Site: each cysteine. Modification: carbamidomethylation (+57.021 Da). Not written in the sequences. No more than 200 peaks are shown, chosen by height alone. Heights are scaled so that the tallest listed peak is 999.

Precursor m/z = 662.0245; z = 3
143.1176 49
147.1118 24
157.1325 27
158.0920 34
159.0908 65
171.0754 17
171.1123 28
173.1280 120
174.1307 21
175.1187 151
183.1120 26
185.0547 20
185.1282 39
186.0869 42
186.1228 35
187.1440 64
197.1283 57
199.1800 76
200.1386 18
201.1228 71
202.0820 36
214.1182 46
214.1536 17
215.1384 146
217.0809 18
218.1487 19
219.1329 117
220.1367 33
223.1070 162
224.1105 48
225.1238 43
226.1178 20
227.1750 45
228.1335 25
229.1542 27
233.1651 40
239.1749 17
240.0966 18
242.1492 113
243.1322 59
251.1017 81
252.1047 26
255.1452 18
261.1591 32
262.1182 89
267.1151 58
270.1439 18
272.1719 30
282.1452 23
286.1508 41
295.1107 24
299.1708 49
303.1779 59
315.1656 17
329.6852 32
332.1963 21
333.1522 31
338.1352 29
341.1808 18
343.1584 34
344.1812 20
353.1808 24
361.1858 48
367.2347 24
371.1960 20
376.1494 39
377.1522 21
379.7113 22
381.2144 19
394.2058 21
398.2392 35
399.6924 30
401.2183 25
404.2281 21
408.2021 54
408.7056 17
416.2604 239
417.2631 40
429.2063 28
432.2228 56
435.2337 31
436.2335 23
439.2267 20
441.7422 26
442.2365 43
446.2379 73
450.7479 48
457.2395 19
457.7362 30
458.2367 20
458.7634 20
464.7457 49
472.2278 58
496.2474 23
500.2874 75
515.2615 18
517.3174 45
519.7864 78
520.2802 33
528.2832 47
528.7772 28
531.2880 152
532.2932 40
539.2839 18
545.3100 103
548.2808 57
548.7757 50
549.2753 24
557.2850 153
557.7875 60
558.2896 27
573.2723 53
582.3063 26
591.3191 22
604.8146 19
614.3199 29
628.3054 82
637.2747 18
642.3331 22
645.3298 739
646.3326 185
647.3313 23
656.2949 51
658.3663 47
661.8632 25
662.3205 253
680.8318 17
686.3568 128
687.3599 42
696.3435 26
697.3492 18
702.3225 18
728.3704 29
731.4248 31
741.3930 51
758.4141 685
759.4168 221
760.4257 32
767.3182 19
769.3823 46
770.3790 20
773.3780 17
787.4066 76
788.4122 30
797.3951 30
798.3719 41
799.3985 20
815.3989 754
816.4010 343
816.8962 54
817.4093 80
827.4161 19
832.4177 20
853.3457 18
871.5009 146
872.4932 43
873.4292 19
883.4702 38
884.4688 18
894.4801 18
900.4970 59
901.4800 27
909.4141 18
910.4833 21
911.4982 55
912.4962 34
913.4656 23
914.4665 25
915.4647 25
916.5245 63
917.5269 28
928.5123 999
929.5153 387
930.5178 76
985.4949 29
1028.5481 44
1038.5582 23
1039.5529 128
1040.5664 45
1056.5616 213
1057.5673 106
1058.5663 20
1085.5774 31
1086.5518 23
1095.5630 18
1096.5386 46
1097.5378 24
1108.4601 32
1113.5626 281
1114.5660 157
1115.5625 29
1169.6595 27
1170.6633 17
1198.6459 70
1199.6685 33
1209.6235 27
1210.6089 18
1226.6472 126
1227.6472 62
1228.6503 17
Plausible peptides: {"SNNRTLELQGLINDLQR": "high"}
Error: +1.0 ppm
Share of listed intensity explained: 67%
Bonds covered: 14 of 16
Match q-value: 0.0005
Organism: Homo sapiens
Precursor neutral mass: 1983.052 Da
What each peak is:
143.1176 GL-28 internal
158.0920 y1-17
171.1123 GL internal
175.1187 y1
185.0547 b2-17
186.0869 QG internal
187.1440 TL-28 internal
197.1283 TL-18 internal
199.1800 LI-28 internal
200.1386 IN-28 internal
202.0820 b2
214.1536 LQ-28 internal
215.1384 TL internal
225.1238 LE-18 internal
227.1750 LI internal
228.1335 IN internal
242.1492 LQ internal
243.1322 LE internal
286.1508 y2-17
299.1708 LQG internal
303.1779 y2
343.1584 IND internal
344.1812 TLE internal
371.1960 y6-17^2
379.7113 y6^2
398.2392 GLIN internal
399.6924 b7-17^2
408.2021 b7^2
408.7056 b7^2+i
416.2604 y3
417.2631 y3+i
464.7457 b8^2
472.2278 b4
519.7864 y9-18^2
520.2802 y9-17^2
528.7772 b9^2
531.2880 y4
532.2932 y4+i
548.2808 b10-18^2
548.7757 b10-17^2
549.2753 b10-17^2+i
557.2850 b10^2
557.7875 b10^2+i
558.2896 b10^2+2i
573.2723 b5
628.3054 y5-17
645.3298 y5
646.3326 y5+i
647.3313 y5+2i
658.3663 a6
686.3568 b6
687.3599 b6+i
741.3930 y6-17
758.4141 y6
759.4168 y6+i
760.4257 y6+2i
787.4066 a7
788.4122 a7+i
797.3951 b7-18
798.3719 b7-17
815.3989 b7
816.4010 b7+i
817.4093 b7+2i
871.5009 y7
911.4982 y8-17
912.4962 y8-17+i
928.5123 y8
929.5153 y8+i
930.5178 y8+2i
1038.5582 y9-18
1039.5529 y9-17
1096.5386 b10-17
1097.5378 b10-17+i
1113.5626 b10
1114.5660 b10+i
1115.5625 b10+2i
1169.6595 y10
1170.6633 y10+i
1198.6459 a11
1209.6235 b11-17
1226.6472 b11
1227.6472 b11+i
1228.6503 b11+2i

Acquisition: In terms of species, the sample is from Homo sapiens. The sample: material: healthy skin; clinical group: healthy volunteer. Enzymatic digestion was performed using trypsin. Instrument: Q Exactive (fragmentation by HCD).